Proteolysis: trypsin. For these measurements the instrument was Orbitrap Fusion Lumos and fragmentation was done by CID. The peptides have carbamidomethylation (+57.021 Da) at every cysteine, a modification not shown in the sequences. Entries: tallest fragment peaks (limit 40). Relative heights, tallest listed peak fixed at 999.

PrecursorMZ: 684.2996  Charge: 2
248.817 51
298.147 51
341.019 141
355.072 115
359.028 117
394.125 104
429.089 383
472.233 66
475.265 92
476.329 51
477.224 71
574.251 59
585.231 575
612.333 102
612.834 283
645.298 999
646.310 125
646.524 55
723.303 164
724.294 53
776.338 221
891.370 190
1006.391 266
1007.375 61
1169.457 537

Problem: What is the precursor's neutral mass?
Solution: Computed: 1366.585 Da. Method: (m/z − 1.00728) × 2.

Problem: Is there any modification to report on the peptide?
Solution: No reportable modification.

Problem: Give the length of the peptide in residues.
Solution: 12 residues in total.

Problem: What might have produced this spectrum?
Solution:
1) VVYDDMPSYAAH, probability 99%

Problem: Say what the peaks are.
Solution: 298.147 y3, 645.298 y6, 776.338 y7, 891.370 y8, 1006.391 y9, 1169.457 y10, 585.231 y10^2, 723.303 b6, 574.251 b5-H2O, 394.125 internal YDD

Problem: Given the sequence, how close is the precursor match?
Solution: Taking 684.3005 as the calculated m/z, the error equals -1.2 ppm.

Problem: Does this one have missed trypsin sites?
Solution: It has none.

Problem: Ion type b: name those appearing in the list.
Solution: b6.

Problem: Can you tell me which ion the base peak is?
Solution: m/z 645.298 represents y6, namely the last 6 residues (PSYAAH), charge 1+.